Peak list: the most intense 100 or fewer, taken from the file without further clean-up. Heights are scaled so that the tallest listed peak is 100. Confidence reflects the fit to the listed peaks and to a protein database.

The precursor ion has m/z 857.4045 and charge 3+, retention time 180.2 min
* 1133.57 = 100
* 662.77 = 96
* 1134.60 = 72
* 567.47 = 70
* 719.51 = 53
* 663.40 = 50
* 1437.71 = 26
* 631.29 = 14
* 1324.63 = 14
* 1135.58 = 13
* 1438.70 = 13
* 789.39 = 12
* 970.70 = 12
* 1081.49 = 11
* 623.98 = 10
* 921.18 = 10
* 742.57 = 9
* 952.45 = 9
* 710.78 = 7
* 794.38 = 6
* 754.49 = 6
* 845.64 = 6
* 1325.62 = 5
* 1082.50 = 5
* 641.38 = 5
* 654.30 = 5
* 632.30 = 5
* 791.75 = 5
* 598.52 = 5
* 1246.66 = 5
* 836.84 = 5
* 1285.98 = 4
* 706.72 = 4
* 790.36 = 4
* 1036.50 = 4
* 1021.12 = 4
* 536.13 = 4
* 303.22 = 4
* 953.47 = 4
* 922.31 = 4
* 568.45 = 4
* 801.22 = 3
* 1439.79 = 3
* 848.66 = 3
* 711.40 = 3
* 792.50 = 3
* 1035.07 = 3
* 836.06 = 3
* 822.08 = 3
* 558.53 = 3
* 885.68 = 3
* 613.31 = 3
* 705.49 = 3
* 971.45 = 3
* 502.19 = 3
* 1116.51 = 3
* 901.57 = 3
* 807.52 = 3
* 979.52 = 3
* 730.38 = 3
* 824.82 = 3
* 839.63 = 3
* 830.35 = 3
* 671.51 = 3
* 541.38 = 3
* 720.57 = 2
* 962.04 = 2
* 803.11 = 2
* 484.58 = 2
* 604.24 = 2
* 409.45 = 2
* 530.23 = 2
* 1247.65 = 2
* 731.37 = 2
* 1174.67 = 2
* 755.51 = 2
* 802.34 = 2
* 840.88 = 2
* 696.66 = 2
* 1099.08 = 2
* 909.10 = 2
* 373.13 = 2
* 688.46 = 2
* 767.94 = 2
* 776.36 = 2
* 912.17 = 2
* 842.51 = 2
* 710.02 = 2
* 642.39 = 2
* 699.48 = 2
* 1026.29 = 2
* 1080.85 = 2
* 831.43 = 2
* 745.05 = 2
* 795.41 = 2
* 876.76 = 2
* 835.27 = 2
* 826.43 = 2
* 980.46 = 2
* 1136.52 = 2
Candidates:
* [TMT6plex]-SGNSDVYENEIPGGQYTNLHF | high
PTMs: a TMT 6/10/11-plex tag on the N-terminus
Formula: C110[13C]4H165N28[15N]O39
Theoretical neutral mass: 2569.1924 Da
Error: -0.3 ppm
Cleavages seen: 11 of 20
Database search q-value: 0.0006
Measured neutral mass: 2569.192 Da
Specificity: one end was not made by the enzyme
Fragment annotation: 303.22 -> y2; 530.23 -> y4; 567.47 -> y10(2+); 613.31 -> y5-18; 623.98 -> y11(2+); 631.29 -> y5; 632.30 -> y5 13C; 662.77 -> b10(2+); 719.51 -> b11(2+); 789.39 -> b6; 790.36 -> b6 13C; 794.38 -> y6; 795.41 -> y6 13C; 952.45 -> b7; 953.47 -> b7 13C; 970.70 -> b16(2+); 979.52 -> y8; 980.46 -> y8 13C; 1021.12 -> b17(2+); 1036.50 -> y9; 1081.49 -> b8; 1082.50 -> b8 13C; 1116.51 -> y10-17; 1133.57 -> y10; 1246.66 -> y11; 1247.65 -> y11 13C; 1324.63 -> b10; 1325.62 -> b10 13C; 1437.71 -> b11; 1438.70 -> b11 13C

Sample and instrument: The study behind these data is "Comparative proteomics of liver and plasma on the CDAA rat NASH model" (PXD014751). The sample analysed here came from Rattus norvegicus. The sample: strain: Han Wistar (RjHan:WI); time: 12 weeks on diet; diet: CDAA and CSAA animals mixed in one TMT plex. Proteins were proteolysed with trypsin. Instrument = Orbitrap Fusion Lumos; fragmentation = CID. Fragments were measured at unit resolution, so match them within 0.5 m/z.